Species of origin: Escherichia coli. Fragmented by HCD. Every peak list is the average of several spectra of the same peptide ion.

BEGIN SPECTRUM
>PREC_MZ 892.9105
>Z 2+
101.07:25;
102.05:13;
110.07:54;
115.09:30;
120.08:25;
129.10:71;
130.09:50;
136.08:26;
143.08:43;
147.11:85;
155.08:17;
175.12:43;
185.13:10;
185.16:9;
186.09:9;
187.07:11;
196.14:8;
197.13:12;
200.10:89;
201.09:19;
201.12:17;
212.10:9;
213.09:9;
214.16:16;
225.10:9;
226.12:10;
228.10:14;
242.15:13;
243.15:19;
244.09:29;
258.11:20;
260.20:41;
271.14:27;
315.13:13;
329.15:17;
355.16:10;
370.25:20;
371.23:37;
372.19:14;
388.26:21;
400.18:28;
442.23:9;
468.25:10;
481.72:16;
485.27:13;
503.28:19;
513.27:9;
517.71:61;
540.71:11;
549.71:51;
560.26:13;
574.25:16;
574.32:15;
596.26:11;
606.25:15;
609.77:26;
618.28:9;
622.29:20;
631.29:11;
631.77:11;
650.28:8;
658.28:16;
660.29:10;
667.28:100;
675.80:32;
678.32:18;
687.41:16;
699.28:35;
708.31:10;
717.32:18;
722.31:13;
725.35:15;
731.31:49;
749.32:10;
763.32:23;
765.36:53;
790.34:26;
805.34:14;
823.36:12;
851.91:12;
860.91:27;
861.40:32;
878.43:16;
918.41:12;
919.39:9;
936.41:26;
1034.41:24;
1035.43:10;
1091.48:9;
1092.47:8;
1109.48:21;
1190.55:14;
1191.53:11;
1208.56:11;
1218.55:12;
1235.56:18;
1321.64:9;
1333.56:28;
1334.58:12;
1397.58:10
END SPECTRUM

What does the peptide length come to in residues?
The peptide is 17 residues long.

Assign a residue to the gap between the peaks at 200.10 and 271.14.
The distance between the peaks is 71.04, which fits the residue mass of alanine (A), 71.04.

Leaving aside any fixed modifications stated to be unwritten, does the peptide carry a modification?
Yes. What should be reported: oxidation on M9 and a potassium ion in place of a proton on D11.

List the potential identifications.
1. AAGAELVGM[+15.9949]EDLADQIK with a potassium ion in place of a proton (+37.956 Da) (unlocalised) (confidence 99%)

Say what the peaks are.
{"147.11": "y1", "260.20": "y2", "388.26": "y3", "503.28": "y4", "574.32": "y5", "687.41": "y6", "143.08": "b2", "200.10": "b3", "271.14": "b4", "400.18": "b5", "513.27": "b6", "129.10": "y1-H2O", "130.09": "y1-NH3", "370.25": "y3-H2O", "371.23": "y3-NH3", "485.27": "y4-H2O", "823.36": "y7-NH3", "1109.48": "y10-CH4SO", "1208.56": "y11-CH4SO", "1321.64": "y12-CH4SO", "1034.41": "b11-CH4SO", "1218.55": "b13-CH4SO", "1333.56": "b14-CH4SO", "115.09": "a2", "243.15": "a4", "372.19": "a5", "860.91": "precursor-CH4SO++", "258.11": "internal GAE", "315.13": "internal ADQ", "329.15": "internal AGAE", "101.07": "imm(Q)", "102.05": "imm(E)", "861.40": "precursor-CH4SO++ M+1", "1035.43": "b11-CH4SO M+1", "1334.58": "b14-CH4SO M+1"}

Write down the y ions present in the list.
y1, y2, y3, y4, y5 and y6.

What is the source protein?
Large ribosomal subunit protein uL1 (rplA, P0A7L0), residues 89 to 105.